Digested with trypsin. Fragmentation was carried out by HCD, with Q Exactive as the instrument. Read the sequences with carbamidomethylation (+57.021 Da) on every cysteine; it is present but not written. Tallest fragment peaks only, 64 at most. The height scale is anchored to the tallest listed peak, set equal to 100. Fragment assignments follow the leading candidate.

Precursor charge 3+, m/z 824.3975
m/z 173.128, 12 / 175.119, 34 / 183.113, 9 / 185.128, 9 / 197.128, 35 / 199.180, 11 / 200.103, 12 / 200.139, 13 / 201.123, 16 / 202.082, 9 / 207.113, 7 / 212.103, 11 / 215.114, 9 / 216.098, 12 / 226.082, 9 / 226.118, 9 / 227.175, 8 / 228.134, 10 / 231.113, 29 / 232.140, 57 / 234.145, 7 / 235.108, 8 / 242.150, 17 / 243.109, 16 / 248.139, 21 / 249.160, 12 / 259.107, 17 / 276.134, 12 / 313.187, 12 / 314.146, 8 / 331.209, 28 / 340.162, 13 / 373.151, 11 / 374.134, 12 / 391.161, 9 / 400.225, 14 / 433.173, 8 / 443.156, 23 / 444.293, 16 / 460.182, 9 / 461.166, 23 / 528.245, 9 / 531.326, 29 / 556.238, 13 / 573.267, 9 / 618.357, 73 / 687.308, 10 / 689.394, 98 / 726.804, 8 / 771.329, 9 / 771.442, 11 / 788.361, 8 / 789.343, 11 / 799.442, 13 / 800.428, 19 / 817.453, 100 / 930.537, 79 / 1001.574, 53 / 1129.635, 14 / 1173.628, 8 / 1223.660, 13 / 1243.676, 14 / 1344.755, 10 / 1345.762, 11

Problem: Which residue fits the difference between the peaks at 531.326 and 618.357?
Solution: For a gap of 87.031, the match is serine (S), with residue mass 87.032.

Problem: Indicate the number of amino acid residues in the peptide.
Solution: 23 residues in total.

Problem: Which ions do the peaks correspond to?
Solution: 173.128 internal SL-CO | 175.119 y1 | 183.113 internal SL-H2O | 185.128 internal AL | 200.103 internal QA | 200.139 internal LN-CO | 201.123 internal SL | 202.082 internal SN | 215.114 y2-NH3 | 216.098 internal NT | 228.134 internal LN | 232.140 y2 | 242.150 internal LQ | 243.109 internal NQ | 248.139 a2 | 259.107 b2-NH3 | 276.134 b2 | 313.187 internal QAL | 314.146 internal NQA | 331.209 y3 | 373.151 b3-H2O | 374.134 b3-NH3 | 391.161 b3 | 400.225 y8-H2O 2+ | 444.293 y4 | 460.182 b4-H2O | 461.166 b4-NH3 | 531.326 y5 | 573.267 b5-H2O | 618.357 y6 | 687.308 b6-H2O | 689.394 y7 | 788.361 b7-H2O | 789.343 b7-NH3 | 799.442 y8-H2O | 800.428 y8-NH3 | 817.453 y8 | 930.537 y9 | 1001.574 y10 | 1129.635 y11 | 1243.676 y12

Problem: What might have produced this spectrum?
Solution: QFDSLNTSM[Oxidation]TSNQALQASSLVGR (0.99)

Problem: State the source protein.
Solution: Basal-body rod modification protein FlgD (flgD, B6EJG6), residues 83 to 105.

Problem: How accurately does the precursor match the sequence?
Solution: Error -2.1 ppm vs. calculated m/z 824.3992.

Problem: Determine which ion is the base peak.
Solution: The ion y8 accounts for m/z 817.453: the last 8 residues (QASSLVGR), charge 1+.

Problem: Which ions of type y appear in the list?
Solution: y1, y2, y3, y4, y5, y6, y7, y8, y9, y10, y11 and y12.